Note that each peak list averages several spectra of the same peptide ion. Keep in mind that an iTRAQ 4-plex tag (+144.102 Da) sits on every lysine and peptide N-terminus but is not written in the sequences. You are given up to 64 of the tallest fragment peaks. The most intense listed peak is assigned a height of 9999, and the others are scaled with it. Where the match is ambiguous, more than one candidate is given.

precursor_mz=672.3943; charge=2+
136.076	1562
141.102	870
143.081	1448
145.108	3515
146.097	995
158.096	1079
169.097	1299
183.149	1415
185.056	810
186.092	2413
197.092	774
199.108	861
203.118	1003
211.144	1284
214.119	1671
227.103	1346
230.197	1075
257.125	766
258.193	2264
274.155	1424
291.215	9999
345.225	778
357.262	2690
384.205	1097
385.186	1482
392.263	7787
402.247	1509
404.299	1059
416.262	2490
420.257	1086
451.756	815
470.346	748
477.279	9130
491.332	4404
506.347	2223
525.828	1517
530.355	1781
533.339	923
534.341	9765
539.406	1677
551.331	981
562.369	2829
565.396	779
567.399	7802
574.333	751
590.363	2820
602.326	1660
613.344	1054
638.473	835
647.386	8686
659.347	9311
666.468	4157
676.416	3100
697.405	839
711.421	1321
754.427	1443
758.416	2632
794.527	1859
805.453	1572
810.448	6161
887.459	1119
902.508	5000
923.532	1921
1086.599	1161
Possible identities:
1) IYLYGIGEK, 99%
Modified residues: only the fixed ones
Formula: C59[13C]6H102N12[15N]2O16
Calculated monoisotopic mass: 1342.7740 Da
Matched intensity: 41%
Bond coverage: 8 of 8
Order not fixed by the main ion series: none
Annotated peaks:
m/z 291.215: y(1)
m/z 534.341: b(3)
m/z 477.279: y(3)
m/z 647.386: y(5)
m/z 810.448: y(6)
m/z 145.108: whole tag
m/z 590.363: y(4)
m/z 258.193: b(1)
m/z 506.347: a(3)
m/z 923.532: y(7)
m/z 136.076: immonium Y
m/z 402.247: y(2)-H2O
m/z 754.427: b(5)
m/z 1086.599: y(8)
m/z 420.257: y(2)
m/z 230.197: a(1)
m/z 697.405: b(4)

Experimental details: Sample: Plasmodium falciparum. MS2 fragmentation method: HCD.